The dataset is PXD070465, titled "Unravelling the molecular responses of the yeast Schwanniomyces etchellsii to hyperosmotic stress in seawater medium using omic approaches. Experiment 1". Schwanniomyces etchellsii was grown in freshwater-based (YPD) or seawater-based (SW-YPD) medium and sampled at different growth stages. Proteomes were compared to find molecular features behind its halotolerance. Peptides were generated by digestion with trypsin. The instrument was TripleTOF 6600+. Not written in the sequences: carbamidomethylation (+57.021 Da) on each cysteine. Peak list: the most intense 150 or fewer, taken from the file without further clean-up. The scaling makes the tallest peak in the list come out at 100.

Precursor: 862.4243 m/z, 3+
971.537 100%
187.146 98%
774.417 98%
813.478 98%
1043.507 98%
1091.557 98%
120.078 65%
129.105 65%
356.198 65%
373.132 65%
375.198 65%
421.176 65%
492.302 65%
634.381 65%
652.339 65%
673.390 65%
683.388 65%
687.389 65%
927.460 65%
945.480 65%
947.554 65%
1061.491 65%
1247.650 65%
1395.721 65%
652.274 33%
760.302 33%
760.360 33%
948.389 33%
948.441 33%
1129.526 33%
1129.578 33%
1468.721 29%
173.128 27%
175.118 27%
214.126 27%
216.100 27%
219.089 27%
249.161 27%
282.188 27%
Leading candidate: KELSEILSAFEFMDGNSQALAER
ID confidence: very likely
Modified residues: none; Monoisotopic mass: 2584.2479 Da; Precursor error: +1.2 ppm; Intensity explained: 29%; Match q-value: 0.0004; Neutral mass: 2584.251 Da; Order not fixed by the main ion series: K1-L7, S8-A9, F10-E11, F12-D14, G15-N16, Q18-L20, A21-E22
Annotated peaks:
y1	175.118
y3	375.198
y6	687.389
y7	774.417
y9	945.480
b7	813.478
b9	971.537
b11	1247.650
y9-H2O	927.460